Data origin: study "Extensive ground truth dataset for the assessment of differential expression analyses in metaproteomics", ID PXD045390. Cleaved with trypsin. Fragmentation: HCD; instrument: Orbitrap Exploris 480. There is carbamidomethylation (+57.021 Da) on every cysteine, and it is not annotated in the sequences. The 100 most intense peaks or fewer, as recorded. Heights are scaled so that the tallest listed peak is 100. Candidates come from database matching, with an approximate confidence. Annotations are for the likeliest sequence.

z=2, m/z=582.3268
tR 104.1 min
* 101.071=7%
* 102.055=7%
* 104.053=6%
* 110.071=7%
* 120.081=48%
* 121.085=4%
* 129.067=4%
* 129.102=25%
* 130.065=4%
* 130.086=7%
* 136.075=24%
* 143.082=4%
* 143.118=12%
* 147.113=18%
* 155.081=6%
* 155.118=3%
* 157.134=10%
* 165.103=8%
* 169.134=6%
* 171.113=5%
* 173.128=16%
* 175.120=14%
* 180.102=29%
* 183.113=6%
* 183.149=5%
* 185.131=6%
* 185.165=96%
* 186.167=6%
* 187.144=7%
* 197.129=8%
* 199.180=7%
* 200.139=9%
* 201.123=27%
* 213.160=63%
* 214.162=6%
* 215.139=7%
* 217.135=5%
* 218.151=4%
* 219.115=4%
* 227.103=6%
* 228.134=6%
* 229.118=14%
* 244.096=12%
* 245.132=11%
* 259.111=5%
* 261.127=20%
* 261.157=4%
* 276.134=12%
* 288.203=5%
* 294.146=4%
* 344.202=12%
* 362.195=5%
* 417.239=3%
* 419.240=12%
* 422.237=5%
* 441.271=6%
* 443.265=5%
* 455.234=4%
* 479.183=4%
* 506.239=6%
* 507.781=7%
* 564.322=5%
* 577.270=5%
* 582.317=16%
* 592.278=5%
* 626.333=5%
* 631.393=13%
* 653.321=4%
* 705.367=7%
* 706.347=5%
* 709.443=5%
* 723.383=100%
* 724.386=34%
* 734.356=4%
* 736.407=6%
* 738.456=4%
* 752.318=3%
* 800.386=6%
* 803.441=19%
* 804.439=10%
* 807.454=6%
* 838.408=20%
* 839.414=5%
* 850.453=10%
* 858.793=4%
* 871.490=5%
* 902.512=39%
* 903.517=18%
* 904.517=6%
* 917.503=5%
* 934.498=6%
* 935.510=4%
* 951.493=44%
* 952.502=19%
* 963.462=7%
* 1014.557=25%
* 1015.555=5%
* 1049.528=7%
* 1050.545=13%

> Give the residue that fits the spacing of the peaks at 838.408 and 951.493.
Taking the difference yields 113.085, in agreement with leucine or isoleucine (L/I), residue mass 113.084.

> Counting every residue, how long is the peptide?
The peptide is 11 residues long.

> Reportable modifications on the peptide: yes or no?
None to report.

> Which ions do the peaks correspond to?
147.113 is y1 +K, 218.151 is y2 +A, 422.237 is y4 +GF, 626.333 is y6 +GF, 723.383 is y7 +P, 362.195 is y7^2, 838.408 is y8 +D, 951.493 is y9 +L, 213.160 is b2 +IV, 441.271 is b4 +LD, 129.102 is y1-18, 130.086 is y1-17, 200.139 is y2-18, 201.123 is y2-17, 185.165 is a2, 155.081 is int(PG), 219.115 is int(FA), 229.118 is int(LD), 276.134 is int(GFA), 506.239 is int(PGFGF), 120.081 is imm F, 121.085 is imm F M+1, 186.167 is a2 M+1, 214.162 is b2 M+1, 724.386 is y7 M+1, 839.414 is y8 M+1, 952.502 is y9 M+1

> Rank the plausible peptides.
IVLDPGFGFAK
Confidence in the match: 99%